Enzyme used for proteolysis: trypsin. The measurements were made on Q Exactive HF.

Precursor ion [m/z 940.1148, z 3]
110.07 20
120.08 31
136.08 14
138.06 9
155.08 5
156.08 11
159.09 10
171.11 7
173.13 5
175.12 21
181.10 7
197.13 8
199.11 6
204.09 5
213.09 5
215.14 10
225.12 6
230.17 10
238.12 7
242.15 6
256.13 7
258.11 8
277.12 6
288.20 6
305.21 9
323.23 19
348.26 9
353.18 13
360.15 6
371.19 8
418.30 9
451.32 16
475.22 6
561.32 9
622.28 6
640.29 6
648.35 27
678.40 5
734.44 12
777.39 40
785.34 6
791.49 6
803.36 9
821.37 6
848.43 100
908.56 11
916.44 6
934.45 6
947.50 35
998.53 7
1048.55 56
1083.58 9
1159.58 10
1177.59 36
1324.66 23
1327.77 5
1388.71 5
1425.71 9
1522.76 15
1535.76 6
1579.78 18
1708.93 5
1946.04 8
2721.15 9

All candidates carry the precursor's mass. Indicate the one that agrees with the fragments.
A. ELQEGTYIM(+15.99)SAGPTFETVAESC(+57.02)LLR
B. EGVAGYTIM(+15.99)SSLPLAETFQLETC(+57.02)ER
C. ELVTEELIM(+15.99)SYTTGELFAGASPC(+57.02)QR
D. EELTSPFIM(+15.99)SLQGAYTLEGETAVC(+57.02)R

(A)

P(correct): 99%
Fragment ions: 120.08: Imm-F, 136.08: Imm-Y, 155.08: int GP, 171.11: int VA, 175.12: y1, 181.10: int PT-H2O, 199.11: int PT, 215.14: a2, 225.12: b2-H2O, 238.12: int GPT-H2O, 242.15: int LQ, 256.13: int GPT, 258.11: int QE, 277.12: int FE, 288.20: y2, 353.18: b3-H2O, 371.19: b3, 475.22: int PTFE, 561.32: y4, 640.29: b6-H2O, 648.35: y5, 777.39: y6, 803.36: b7-H2O, 821.37: b7, 848.43: y7, 916.44: b8-H2O, 934.45: b8, 947.50: y8, 1048.55: y9, 1159.58: y10-H2O, 1177.59: y10, 1324.66: y11, 1425.71: y12, 1522.76: y13, 1579.78: y14